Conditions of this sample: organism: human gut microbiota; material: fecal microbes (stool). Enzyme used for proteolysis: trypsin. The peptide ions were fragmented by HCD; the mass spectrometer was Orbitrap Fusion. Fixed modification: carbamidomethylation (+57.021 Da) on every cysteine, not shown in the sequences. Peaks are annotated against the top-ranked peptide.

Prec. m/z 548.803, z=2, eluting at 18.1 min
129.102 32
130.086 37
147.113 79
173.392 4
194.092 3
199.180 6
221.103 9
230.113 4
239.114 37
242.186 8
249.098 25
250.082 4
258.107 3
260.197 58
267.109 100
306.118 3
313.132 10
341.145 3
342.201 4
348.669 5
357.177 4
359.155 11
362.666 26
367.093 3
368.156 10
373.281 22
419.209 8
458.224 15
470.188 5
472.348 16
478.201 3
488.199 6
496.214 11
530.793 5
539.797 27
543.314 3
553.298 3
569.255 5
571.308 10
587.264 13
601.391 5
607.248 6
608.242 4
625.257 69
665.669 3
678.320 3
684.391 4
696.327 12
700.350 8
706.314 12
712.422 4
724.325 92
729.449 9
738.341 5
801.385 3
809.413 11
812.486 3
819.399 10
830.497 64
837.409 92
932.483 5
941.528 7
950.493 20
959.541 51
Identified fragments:
129.10,y1-H2O
130.09,y1-NH3
147.11,y1
230.11,internal TQ
239.11,a2
242.19,y2-H2O
249.10,b2-H2O
258.11,internal QE
260.20,y2
267.11,b2
313.13,b5^2
341.15,internal ETQ-H2O
342.20,internal EVL
357.18,internal QEV
359.16,internal ETQ
362.67,b6^2
368.16,b3
373.28,y3
419.21,b7^2
458.22,internal TQEV
472.35,y4
478.20,b4-H2O
488.20,internal ETQE
496.21,b4
539.80,precursor-H2O^2
601.39,y5
607.25,b5-H2O
625.26,b5
696.33,a6
706.31,b6-H2O
712.42,y6-NH3
724.33,b6
729.45,y6
809.41,a7
812.49,y7-H2O
819.40,b7-H2O
830.50,y7
837.41,b7
932.48,b8-H2O
941.53,y8-H2O
950.49,b8
959.54,y8
Possible identities:
- HETQEVLIK 0.99
PTMs: none
Explained intensity: 90%
Bonds covered: 8 of 8
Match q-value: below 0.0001
Residues whose order the peaks leave open: none